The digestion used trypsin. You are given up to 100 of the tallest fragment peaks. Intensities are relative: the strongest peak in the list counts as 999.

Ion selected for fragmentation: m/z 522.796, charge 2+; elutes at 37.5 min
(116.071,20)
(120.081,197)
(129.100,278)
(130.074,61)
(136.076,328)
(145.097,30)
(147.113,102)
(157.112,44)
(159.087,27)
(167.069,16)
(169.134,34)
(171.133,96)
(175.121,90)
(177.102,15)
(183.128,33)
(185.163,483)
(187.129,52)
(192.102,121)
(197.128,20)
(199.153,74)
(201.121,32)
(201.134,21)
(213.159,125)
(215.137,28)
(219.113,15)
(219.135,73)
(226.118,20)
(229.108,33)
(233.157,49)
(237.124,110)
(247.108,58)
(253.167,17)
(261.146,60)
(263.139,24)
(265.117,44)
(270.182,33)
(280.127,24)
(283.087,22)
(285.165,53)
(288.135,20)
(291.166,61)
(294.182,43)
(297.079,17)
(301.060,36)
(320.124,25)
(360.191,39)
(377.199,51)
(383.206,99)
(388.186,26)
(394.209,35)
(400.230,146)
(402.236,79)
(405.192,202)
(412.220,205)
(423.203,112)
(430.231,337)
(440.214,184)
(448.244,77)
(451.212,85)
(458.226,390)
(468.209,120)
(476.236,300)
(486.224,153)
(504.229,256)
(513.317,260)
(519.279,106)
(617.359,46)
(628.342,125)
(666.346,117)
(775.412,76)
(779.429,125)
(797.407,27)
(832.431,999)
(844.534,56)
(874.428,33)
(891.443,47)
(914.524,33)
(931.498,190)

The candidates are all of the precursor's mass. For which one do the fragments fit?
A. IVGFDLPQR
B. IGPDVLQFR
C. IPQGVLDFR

Candidate A. b and y ions matched to peaks: 9 for A, 2 for B and 2 for C.

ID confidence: 99%
What each peak is: 120.081 imm(F); 175.121 y1+; 185.163 a2+; 213.159 b2+; 270.182 b3+; 285.165 y2-H2O+; 320.124 int. GFD; 383.206 y3-NH3+; 400.230 y3+; 513.317 y4+; 628.342 y5+; 775.412 y6+; 832.431 y7+; 931.498 y8+